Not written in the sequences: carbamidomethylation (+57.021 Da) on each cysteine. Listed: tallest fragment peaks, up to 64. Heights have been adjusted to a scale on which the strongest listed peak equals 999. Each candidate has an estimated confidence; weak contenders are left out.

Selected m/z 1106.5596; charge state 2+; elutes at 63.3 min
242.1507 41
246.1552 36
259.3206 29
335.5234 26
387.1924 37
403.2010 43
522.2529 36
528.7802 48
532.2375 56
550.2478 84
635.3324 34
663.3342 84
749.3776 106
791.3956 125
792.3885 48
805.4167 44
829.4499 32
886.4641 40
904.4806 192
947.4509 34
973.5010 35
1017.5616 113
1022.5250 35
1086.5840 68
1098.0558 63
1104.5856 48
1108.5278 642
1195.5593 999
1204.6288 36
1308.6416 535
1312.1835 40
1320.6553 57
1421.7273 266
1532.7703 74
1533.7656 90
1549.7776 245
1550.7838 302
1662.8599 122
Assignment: VAESYIQLLSPFDESSTVAR (confidence 90%)
Modifications: none
Theoretical neutral mass: 2211.1059 Da
Cleavages seen: 9 of 19
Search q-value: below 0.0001
Observed mass: 2211.105 Da
Order not shown by the fragments: V1-S4, P11-D13, E14-V18, A19-R20
Peak labels:
246.1552: y2
749.3776: y7
1108.5278: y10
1195.5593: y11
1308.6416: y12
1421.7273: y13
1549.7776: y14
1662.8599: y15
387.1924: b4
550.2478: b5
663.3342: b6
791.3956: b7
904.4806: b8
1017.5616: b9
1104.5856: b10
1532.7703: y14-NH3
532.2375: b5-H2O
886.4641: b8-H2O
1086.5840: b10-H2O
522.2529: a5
1098.0558: precursor-NH3++
242.1507: int IQ
1533.7656: y14-NH3 M+1
1550.7838: y14 M+1

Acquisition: Sample organism: Ferrimicrobium acidiphilum DSM 19497. Sample details: strain: DSM 19497; material: cells. The digestion used trypsin. Instrument = Orbitrap Fusion; fragmentation = HCD.